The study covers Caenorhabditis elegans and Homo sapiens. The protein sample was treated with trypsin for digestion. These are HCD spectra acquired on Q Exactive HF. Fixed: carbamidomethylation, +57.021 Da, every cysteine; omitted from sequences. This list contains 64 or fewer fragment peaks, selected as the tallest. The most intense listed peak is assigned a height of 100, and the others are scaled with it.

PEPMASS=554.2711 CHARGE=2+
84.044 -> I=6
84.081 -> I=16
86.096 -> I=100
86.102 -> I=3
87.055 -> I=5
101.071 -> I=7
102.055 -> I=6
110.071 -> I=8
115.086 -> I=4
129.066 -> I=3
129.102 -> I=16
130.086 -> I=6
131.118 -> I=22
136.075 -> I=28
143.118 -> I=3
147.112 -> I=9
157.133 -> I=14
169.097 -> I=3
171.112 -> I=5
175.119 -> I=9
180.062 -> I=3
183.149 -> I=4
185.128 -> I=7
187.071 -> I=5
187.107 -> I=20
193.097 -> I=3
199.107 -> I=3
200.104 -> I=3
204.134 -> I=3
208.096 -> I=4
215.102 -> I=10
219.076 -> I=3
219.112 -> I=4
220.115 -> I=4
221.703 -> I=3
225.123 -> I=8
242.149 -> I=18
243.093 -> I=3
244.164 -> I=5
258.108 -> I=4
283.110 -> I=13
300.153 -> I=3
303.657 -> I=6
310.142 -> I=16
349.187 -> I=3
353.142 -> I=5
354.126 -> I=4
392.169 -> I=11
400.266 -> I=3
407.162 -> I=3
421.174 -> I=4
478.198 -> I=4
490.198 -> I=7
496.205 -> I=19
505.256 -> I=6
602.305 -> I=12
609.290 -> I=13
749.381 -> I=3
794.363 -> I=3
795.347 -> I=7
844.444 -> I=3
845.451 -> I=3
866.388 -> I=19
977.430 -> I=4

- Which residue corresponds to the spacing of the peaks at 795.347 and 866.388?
  The spacing comes out at 71.041. That corresponds to alanine (A), residue mass 71.037.

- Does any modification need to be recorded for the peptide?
  Yep: dioxidation on M9.

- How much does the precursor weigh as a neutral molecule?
  From (m/z − 1.00728) × 2 we get 1106.528 Da.

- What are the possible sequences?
  IQAGEIGEM[+31.9898]K
Estimated probability: 0.90

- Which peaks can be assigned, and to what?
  [(86.10, "immonium L/I"), (496.21, "y4"), (866.39, "y8"), (242.15, "b2"), (129.10, "y1-H2O"), (84.08, "immonium K-NH3"), (310.14, "y2"), (609.29, "y5"), (147.11, "y1"), (225.12, "b2-NH3"), (795.35, "y7"), (101.07, "immonium Q"), (130.09, "y1-NH3"), (84.04, "immonium E-H2O"), (102.06, "immonium E"), (171.11, "int. IG"), (187.07, "int. GE"), (977.43, "y9-NH3"), (258.11, "int. AGE"), (421.17, "y3-H2O"), (478.20, "y4-H2O"), (143.12, "int. IG-CO"), (300.15, "int. GEI"), (129.07, "int. AG"), (200.10, "int. QA")]

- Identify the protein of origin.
  Y-box-binding protein 3 (YBX3, P16989, Homo sapiens), residues 259 to 268.

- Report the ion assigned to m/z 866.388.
  m/z 866.388 is labelled y8, which refers to the last 8 residues (AGEIGEMK), charge 1+.

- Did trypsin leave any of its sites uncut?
  No, none.

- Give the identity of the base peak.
  The peak at m/z 86.096 comes from immonium L/I, that is, the immonium ion of leucine or isoleucine.